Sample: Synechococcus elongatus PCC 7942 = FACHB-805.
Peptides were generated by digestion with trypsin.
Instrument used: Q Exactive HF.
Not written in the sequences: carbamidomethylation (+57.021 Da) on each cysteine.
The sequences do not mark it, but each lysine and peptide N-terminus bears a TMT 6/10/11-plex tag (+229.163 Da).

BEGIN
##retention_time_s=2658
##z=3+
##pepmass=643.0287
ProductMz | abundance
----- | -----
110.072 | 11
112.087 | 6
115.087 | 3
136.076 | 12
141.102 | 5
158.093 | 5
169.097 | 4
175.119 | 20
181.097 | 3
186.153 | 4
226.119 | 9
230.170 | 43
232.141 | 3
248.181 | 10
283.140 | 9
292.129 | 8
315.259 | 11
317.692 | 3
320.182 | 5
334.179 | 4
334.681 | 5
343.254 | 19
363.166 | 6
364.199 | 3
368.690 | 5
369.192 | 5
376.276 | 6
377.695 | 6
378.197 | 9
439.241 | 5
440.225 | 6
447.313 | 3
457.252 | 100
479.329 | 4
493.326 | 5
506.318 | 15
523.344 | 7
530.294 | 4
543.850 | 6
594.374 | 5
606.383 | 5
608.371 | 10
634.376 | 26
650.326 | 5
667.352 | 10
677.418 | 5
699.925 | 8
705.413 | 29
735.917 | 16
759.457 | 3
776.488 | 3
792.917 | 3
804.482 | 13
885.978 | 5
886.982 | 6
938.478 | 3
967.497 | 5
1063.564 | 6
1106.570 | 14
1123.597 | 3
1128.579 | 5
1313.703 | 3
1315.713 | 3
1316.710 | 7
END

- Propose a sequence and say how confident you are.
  {"LYQAVPANLRDPQGR": "99%"}

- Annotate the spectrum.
  y1 at 175.119 | y2 at 232.141 | y4 at 457.252 | y10 at 1123.597 | y14++ at 792.917 | b1 at 343.254 | b2 at 506.318 | b3 at 634.376 | b4 at 705.413 | b5 at 804.482 | b11++ at 735.917 | y1-NH3 at 158.093 | y4-H2O at 439.241 | y4-NH3 at 440.225 | y8-NH3 at 938.478 | y10-NH3 at 1106.570 | a1 at 315.259 | a3 at 606.383 | a4 at 677.418 | a5 at 776.488 | PA-CO internal at 141.102 | PA internal at 169.097 | PQ internal at 226.119 | PAN internal at 283.140 | YQ internal at 292.129 | YQA internal at 363.166 | PANLRD internal at 667.352 | R-NH3 immonium at 112.087 | Y immonium at 136.076 | whole tag at 230.170

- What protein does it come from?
  Iron deficiency-induced protein A (idiA, Q31L64), residues 121 to 135.

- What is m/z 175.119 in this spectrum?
  The identity of the m/z 175.119 peak is y1: the last residue (R), charge 1+.